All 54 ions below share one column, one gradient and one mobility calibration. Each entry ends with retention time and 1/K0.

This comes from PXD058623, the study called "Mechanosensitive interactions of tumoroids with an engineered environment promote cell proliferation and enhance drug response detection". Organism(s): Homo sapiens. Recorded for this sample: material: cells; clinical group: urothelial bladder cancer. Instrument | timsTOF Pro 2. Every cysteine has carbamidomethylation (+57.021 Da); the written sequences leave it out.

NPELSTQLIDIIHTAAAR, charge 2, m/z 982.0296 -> 1/K0 1.210, RT 39.4 min
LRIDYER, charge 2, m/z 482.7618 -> 1/K0 0.823, RT 14.6 min
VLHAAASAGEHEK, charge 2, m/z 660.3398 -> 1/K0 0.966, RT 5.9 min
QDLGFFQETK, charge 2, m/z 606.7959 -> 1/K0 0.888, RT 28.3 min
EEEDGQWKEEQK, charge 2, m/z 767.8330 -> 1/K0 0.966, RT 8.0 min
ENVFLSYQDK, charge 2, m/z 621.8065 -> 1/K0 0.894, RT 25.1 min
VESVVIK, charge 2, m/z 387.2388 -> 1/K0 0.758, RT 13.8 min
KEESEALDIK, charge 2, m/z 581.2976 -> 1/K0 0.864, RT 11.8 min
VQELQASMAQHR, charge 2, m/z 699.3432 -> 1/K0 0.961, RT 11.8 min
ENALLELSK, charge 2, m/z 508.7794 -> 1/K0 0.804, RT 26.5 min
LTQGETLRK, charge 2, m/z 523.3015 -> 1/K0 0.834, RT 6.9 min
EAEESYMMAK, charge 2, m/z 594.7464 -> 1/K0 0.872, RT 14.9 min
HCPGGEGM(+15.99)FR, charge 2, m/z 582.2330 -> 1/K0 0.854, RT 11.0 min
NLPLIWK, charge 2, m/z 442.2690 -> 1/K0 0.769, RT 31.8 min
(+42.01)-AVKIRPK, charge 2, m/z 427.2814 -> 1/K0 0.782, RT 10.0 min
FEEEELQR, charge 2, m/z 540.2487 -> 1/K0 0.849, RT 14.1 min
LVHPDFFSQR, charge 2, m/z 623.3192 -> 1/K0 0.905, RT 24.0 min
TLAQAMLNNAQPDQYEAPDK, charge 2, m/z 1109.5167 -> 1/K0 1.179, RT 28.4 min
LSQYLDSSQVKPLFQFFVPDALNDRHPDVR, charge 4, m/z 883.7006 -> 1/K0 1.016, RT 39.0 min
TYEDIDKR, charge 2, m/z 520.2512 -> 1/K0 0.821, RT 8.1 min
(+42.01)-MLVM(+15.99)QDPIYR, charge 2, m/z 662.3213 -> 1/K0 0.906, RT 31.3 min
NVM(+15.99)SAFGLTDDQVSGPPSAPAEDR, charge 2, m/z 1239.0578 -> 1/K0 1.225, RT 29.0 min
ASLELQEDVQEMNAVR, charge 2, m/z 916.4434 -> 1/K0 1.085, RT 30.8 min
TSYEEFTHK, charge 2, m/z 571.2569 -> 1/K0 0.851, RT 12.0 min
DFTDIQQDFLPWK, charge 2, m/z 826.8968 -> 1/K0 1.031, RT 41.8 min
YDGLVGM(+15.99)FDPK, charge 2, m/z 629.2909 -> 1/K0 0.907, RT 28.2 min
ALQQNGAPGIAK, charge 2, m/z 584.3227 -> 1/K0 0.853, RT 11.6 min
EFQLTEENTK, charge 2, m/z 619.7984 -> 1/K0 0.885, RT 17.8 min
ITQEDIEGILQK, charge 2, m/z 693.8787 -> 1/K0 0.943, RT 31.6 min
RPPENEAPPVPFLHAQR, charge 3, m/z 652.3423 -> 1/K0 0.811, RT 23.5 min
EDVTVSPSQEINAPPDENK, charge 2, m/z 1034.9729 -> 1/K0 1.117, RT 18.9 min
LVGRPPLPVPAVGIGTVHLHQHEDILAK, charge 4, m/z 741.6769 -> 1/K0 1.001, RT 30.2 min
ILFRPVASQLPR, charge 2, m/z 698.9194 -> 1/K0 0.959, RT 26.5 min
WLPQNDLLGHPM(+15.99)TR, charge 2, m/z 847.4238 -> 1/K0 1.053, RT 26.5 min
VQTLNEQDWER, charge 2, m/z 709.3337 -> 1/K0 0.936, RT 20.0 min
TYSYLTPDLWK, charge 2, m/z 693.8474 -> 1/K0 0.941, RT 34.8 min
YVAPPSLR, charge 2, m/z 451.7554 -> 1/K0 0.775, RT 17.5 min
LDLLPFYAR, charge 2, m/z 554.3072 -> 1/K0 0.853, RT 38.1 min
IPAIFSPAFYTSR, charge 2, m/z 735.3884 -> 1/K0 0.973, RT 38.6 min
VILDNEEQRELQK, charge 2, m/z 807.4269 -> 1/K0 1.030, RT 15.2 min
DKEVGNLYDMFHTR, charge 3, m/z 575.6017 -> 1/K0 0.818, RT 29.2 min
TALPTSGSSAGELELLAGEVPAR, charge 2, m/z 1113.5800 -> 1/K0 1.172, RT 36.1 min
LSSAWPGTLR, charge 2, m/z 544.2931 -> 1/K0 0.833, RT 25.7 min
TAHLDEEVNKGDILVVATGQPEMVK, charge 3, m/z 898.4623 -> 1/K0 1.087, RT 29.2 min
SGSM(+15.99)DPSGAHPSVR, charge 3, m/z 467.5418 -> 1/K0 0.763, RT 6.7 min
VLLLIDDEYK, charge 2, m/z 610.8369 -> 1/K0 0.923, RT 33.4 min
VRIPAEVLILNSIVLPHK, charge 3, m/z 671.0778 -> 1/K0 0.931, RT 40.3 min
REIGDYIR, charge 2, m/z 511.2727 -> 1/K0 0.821, RT 15.0 min
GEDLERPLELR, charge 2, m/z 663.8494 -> 1/K0 0.929, RT 21.3 min
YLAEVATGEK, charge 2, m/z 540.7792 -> 1/K0 0.824, RT 14.9 min
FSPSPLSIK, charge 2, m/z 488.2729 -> 1/K0 0.778, RT 25.0 min
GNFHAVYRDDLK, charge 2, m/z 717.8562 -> 1/K0 0.960, RT 13.0 min
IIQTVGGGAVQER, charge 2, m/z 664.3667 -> 1/K0 0.910, RT 14.5 min
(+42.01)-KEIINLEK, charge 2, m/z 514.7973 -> 1/K0 0.828, RT 26.7 min